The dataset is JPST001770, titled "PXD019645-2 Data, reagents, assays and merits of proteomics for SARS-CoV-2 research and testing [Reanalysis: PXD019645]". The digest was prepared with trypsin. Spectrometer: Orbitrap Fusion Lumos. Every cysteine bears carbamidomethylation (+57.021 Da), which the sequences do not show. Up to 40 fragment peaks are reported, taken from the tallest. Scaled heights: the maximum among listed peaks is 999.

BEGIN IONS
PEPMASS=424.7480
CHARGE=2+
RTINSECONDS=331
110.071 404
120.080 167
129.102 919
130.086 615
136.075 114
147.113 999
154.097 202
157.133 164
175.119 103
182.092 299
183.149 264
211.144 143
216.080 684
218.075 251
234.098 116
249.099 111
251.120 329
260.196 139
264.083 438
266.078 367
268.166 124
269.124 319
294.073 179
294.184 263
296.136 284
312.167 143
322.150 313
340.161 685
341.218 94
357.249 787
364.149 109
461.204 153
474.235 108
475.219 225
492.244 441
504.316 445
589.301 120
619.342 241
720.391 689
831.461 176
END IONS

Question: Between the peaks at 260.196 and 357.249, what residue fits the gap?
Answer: They sit 97.053 apart, and that matches proline (P) (residue mass 97.053).

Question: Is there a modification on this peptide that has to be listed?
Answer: Nope.

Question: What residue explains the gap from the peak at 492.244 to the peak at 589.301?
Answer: Here the gap is 97.057, a match for proline (P) with its residue mass of 97.053.

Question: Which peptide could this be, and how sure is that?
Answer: KTDFPIK
Reliability: confident, 99%

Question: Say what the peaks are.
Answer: {"147.113": "y1", "260.196": "y2", "357.249": "y3", "504.316": "y4", "619.342": "y5", "720.391": "y6", "492.244": "b4", "589.301": "b5", "129.102": "y1-H2O", "130.086": "y1-NH3", "474.235": "b4-H2O", "475.219": "b4-NH3", "364.149": "internal TDF", "461.204": "internal TDFP", "120.080": "immonium F"}